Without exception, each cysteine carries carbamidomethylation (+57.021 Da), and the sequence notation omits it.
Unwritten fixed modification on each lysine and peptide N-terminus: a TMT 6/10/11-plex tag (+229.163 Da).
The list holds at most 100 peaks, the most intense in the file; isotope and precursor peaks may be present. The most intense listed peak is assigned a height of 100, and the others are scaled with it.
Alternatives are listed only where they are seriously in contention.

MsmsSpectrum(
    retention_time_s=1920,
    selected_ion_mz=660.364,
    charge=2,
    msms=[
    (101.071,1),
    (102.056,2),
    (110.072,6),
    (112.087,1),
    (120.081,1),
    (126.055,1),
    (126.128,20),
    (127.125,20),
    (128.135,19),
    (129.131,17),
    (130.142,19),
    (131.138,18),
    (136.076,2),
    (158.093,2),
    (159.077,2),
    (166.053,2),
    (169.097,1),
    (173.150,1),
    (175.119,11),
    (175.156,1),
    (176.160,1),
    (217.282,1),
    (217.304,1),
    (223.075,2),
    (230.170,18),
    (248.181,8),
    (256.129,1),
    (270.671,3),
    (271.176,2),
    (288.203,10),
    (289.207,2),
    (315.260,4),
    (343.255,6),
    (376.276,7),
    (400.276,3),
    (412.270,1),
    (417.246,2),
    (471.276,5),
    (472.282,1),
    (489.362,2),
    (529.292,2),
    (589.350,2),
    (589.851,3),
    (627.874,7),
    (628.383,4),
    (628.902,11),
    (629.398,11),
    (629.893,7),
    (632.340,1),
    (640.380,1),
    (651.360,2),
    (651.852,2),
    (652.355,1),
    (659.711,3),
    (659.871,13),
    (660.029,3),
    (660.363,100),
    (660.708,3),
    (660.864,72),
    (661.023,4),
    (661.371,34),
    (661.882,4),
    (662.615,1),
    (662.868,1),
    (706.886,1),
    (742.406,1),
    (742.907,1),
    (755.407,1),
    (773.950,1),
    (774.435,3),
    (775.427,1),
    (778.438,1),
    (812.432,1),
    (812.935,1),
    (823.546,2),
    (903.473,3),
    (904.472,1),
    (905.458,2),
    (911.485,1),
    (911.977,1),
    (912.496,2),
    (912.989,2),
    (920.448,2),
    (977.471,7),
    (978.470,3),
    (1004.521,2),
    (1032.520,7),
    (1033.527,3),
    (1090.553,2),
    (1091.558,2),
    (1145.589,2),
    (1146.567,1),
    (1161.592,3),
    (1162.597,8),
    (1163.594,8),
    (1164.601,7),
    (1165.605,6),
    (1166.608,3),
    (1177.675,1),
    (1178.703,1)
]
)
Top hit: LGPYNEELR
Probability correct: 0.99
Modifications: only the fixed ones | Monoisotopic mass: 1318.7084 Da | Intensity explained: 67% | Cleavages seen: 6 of 8 | Order not fixed by the main ion series: P3-N5
Ion assignments: y1 +R at 175.119, y2 +L at 288.203, y3 +E at 417.246, y7 at 920.448, y8 +G at 977.471, b1 +L at 343.255, b2 +G at 400.276, b5 +PYN at 774.435, b6 +E at 903.473, b7 +E at 1032.520, y1-17 at 158.093, a1 at 315.260, a7 at 1004.521, prec-18^2+ at 651.360, prec-17^2+ at 651.852, prec^2+ at 660.363, imm E at 102.056, imm R-17 at 112.087, imm Y at 136.076, tag ion at 230.170, tag reporter at 126.128, tag reporter at 127.125, tag reporter at 128.135, tag reporter at 129.131, tag reporter at 130.142, tag reporter at 131.138, y2 isotope at 289.207, prec-17^2+ isotope at 652.355, prec^2+ isotope at 660.864, prec^2+ 2nd isotope at 661.371, b6 isotope at 904.472, y8 isotope at 978.470, b7 isotope at 1033.527

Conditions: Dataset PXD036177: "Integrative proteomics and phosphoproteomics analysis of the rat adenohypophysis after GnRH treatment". The biological source of the sample is Rattus norvegicus. Conditions of this sample: material: adenohypophysis; multiplexed conditions: negative control and GnRH (gonadorelin) treated. Proteins were subjected to digestion with trypsin. Precursors were fragmented using HCD; instrument: Q Exactive HF.